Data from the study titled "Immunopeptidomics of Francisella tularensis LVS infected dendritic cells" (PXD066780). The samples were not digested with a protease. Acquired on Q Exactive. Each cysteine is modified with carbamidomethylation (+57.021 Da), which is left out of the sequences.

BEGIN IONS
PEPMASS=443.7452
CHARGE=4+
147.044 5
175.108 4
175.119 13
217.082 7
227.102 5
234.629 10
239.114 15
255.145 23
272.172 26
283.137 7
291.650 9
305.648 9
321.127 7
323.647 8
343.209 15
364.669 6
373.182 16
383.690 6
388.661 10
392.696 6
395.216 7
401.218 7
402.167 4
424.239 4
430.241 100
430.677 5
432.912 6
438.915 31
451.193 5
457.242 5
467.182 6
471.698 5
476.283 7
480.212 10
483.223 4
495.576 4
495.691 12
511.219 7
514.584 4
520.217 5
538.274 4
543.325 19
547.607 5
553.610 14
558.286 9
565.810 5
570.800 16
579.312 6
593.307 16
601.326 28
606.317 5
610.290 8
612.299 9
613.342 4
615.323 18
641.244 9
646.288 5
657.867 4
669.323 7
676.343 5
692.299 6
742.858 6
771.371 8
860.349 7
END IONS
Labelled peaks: 175.119: y1 | 272.172: y2 | 343.209: y3 | 430.241: y4 | 543.325: y5 | 615.323: b10++ | 255.145: y2-NH3 | 570.800: b9-H2O++ | 606.317: b10-H2O++ | 217.082: a2
Match: DEQRFRKPTALSAPR 90%
Mods: none
Formula: C76H126N26O23
Mass error: +1.6 ppm
Taxon: Mus musculus